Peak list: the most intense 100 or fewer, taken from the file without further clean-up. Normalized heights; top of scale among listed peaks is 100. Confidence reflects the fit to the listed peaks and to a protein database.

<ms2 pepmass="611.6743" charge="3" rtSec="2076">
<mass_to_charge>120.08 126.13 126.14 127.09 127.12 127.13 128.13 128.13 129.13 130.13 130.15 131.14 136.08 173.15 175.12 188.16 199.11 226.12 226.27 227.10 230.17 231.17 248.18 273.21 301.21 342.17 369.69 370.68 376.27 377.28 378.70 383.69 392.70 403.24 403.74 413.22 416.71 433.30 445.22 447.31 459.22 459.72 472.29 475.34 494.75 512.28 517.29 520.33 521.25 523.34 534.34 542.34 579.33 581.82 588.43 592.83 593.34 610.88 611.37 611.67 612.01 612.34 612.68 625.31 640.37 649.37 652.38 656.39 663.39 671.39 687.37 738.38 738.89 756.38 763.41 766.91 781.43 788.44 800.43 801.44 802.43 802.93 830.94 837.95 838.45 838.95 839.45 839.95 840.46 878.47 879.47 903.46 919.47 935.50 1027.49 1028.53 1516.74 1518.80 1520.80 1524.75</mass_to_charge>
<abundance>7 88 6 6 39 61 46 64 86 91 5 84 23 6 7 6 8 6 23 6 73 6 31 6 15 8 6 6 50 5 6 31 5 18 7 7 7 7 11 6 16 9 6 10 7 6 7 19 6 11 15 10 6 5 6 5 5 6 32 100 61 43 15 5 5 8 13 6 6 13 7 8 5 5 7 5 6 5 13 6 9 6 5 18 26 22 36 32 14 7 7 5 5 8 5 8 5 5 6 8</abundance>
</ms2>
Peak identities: 611.67 -> parent(3+); 130.13 -> tag reporter; 126.13 -> tag reporter; 129.13 -> tag reporter; 131.14 -> tag reporter; 230.17 -> intact tag; 128.13 -> tag reporter; 612.01 -> parent(3+) M+1; 127.13 -> tag reporter; 376.27 -> y1; 128.13 -> tag reporter; 612.34 -> parent(3+) M+2; 127.12 -> tag reporter; 520.33 -> y3; 403.24 -> y5(2+); 301.21 -> b1; 612.68 -> parent(3+) M+3; 671.39 -> b4; 800.43 -> b5; 542.34 -> b3; 1028.53 -> b7; 649.37 -> y4; 403.74 -> y5(2+) M+1; 517.29 -> y7(2+); 433.30 -> y2; 801.44 -> b5 M+1; 273.21 -> a1; 231.17 -> intact tag M+1; 766.91 -> y11(2+); 581.82 -> y8(2+); 903.46 -> y6-NH3; 788.44 -> y5-NH3; 130.15 -> tag reporter; 377.28 -> y1 M+1; 592.83 -> b8(2+)
First choice: (+229.16)-ALQEEIDRESGK(+229.16) (confidence 0.99)
Modified residues: a TMT 6/10/11-plex tag on the N-terminus and a TMT 6/10/11-plex tag on K12 | Chemical formula: C72[13C]8H135N19[15N]2O27 | Calculated monoisotopic mass: 1832.0045 Da | Cleavages seen: 9 of 11 | Measured neutral mass: 1832.001 Da | Order taken from the database: L2-Q3, I6-D7

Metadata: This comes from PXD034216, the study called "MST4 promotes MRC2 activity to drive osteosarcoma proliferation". Organism(s): Homo sapiens. Sample details: strain: SaOS-2; material: osteosarcoma cells; tmt mix: MST4 overexpression and empty vector control, three replicates each. Proteolytic enzyme: trypsin. Which instrument and fragmentation? Orbitrap Fusion and HCD.